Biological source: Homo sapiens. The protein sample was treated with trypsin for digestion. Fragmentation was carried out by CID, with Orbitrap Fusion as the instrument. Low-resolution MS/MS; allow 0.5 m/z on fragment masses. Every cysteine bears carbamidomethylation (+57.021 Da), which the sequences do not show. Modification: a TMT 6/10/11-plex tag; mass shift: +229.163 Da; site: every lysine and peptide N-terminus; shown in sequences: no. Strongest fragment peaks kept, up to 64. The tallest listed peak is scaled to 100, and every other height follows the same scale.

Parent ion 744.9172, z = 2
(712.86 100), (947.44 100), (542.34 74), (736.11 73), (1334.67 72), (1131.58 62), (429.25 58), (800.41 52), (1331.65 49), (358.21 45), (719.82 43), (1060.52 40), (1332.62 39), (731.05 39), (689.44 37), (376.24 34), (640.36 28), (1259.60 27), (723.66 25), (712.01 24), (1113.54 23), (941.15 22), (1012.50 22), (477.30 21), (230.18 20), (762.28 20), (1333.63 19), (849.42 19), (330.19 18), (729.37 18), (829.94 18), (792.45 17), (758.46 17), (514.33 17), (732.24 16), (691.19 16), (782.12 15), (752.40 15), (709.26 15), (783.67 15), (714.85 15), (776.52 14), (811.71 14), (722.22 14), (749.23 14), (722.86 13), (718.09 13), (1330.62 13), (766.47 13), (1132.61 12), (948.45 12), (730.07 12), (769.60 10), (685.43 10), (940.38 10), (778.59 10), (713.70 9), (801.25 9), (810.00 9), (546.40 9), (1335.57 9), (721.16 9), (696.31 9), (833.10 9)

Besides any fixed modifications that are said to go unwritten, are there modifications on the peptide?
The answer is no.

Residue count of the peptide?
Length: 8 residues.

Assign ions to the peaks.
y1 +K (376.24), y2 +T (477.30), y3 +Y (640.36), y4 +C (800.41), y5 +F (947.44), y6 +I (1060.52), y7 +A (1131.58), b1 +Q (358.21), b2 +A (429.25), b3 +I (542.34), b4 +F (689.44), b5 +C (849.42), b6 +Y (1012.50), b7 +T (1113.54), a1 (330.19), a3 (514.33), precursor-18^2 (736.11), y4 M+1 (801.25), y5 M+1 (948.45), y7 M+1 (1132.61)

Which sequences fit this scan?
QAIFCYTK 99%

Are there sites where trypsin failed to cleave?
Missed sites: 0.

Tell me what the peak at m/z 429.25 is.
At m/z 429.25: b2, corresponding to the first 2 residues (QA), charge 1+.

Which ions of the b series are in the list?
b1, b2, b3, b4, b5, b6 and b7.

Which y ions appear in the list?
y1, y2, y3, y4, y5, y6 and y7.